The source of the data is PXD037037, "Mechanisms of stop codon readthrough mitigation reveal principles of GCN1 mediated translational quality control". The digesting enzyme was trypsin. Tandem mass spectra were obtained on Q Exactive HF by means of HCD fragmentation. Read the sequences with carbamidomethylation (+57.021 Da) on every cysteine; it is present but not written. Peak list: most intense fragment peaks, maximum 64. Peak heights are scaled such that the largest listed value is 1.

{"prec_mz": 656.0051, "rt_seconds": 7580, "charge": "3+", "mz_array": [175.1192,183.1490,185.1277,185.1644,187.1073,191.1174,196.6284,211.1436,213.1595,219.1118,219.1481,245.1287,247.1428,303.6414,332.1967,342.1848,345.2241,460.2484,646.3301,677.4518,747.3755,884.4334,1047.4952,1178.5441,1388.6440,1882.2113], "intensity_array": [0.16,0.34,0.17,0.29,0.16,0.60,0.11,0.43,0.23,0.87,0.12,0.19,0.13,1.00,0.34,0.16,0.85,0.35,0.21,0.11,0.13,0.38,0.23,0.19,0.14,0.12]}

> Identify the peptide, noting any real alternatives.
FALVFPLMYHTWN(deam)GIR
Assignment confidence: 99%
Lower-ranked matches: nothing close

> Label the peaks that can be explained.
175.1192: y1
183.1490: PL-CO internal
185.1277: AL internal
185.1644: LV-CO internal
191.1174: a2
211.1436: PL internal
213.1595: LV internal
219.1118: b2
219.1481: VF-CO internal
245.1287: FP internal
247.1428: VF internal
332.1967: b3
342.1848: PLM internal
345.2241: y3
460.2484: y4
646.3301: y5
747.3755: y6
884.4334: y7
1047.4952: y8
1178.5441: y9

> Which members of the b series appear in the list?
b2 and b3.

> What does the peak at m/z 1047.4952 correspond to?
m/z: 1047.4952 | Ion: y8 | Description: the last 8 residues (YHTWNGIR), charge 1+

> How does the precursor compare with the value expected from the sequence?
Computed m/z 656.0063, giving -1.8 ppm error.

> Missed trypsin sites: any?
There are none.